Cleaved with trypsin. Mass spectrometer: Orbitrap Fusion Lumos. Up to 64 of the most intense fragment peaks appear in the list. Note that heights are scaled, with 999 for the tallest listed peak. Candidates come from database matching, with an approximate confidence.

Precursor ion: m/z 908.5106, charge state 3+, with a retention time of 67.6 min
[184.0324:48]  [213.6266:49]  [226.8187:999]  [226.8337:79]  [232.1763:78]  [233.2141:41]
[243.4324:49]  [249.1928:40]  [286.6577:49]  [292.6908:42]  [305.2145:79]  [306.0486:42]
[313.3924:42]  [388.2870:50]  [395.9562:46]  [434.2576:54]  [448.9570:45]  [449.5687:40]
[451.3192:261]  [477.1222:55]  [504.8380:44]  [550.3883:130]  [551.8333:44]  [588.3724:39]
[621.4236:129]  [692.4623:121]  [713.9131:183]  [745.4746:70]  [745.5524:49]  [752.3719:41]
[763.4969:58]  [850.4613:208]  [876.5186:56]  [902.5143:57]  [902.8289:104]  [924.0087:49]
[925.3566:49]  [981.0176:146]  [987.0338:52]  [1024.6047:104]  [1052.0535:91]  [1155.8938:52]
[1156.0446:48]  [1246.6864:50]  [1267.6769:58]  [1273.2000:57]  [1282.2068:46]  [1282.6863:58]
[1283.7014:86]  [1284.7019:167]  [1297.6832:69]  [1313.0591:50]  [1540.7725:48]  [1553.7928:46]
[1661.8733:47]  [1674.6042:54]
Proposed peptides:
  [TMTpro]-EGIK[TMTpro]FQDGTDFNAAAVK[TMTpro] | 99%
PTMs: a TMTpro tag on the N-terminus, a TMTpro tag on K4 and a TMTpro tag on K17
Share of listed intensity explained: 35%
Bond coverage: 8 of 16
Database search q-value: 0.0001
Precursor neutral mass: 2722.510 Da
Order not shown by the fragments: G2-D7, G8-D10, F11-N12
Peaks accounted for:
[184.0324:48] [?]  [213.6266:49] [?]  [226.8187:999] [?]  [226.8337:79] [?]  [232.1763:78] [?]  [233.2141:41] [?]
[243.4324:49] [?]  [249.1928:40] [?]  [286.6577:49] [?]  [292.6908:42] [?]  [305.2145:79] [whole tag]  [306.0486:42] [?]
[313.3924:42] [?]  [388.2870:50] [?]  [395.9562:46] [?]  [434.2576:54] [b1]  [448.9570:45] [?]  [449.5687:40] [?]
[451.3192:261] [y1]  [477.1222:55] [?]  [504.8380:44] [?]  [550.3883:130] [y2]  [551.8333:44] [?]  [588.3724:39] [?]
[621.4236:129] [y3]  [692.4623:121] [y4]  [713.9131:183] [b7++]  [745.4746:70] [?]  [745.5524:49] [?]  [752.3719:41] [?]
[763.4969:58] [y5]  [850.4613:208] [b10++]  [876.5186:56] [?]  [902.5143:57] [precursor-H2O+++]  [902.8289:104] [precursor-NH3+++]  [924.0087:49] [?]
[925.3566:49] [?]  [981.0176:146] [b12++]  [987.0338:52] [?]  [1024.6047:104] [y7]  [1052.0535:91] [b14++]  [1155.8938:52] [?]
[1156.0446:48] [?]  [1246.6864:50] [?]  [1267.6769:58] [?]  [1273.2000:57] [?]  [1282.2068:46] [?]  [1282.6863:58] [?]
[1283.7014:86] [?]  [1284.7019:167] [?]  [1297.6832:69] [?]  [1313.0591:50] [?]  [1540.7725:48] [?]  [1553.7928:46] [?]
[1661.8733:47] [?]  [1674.6042:54] [?]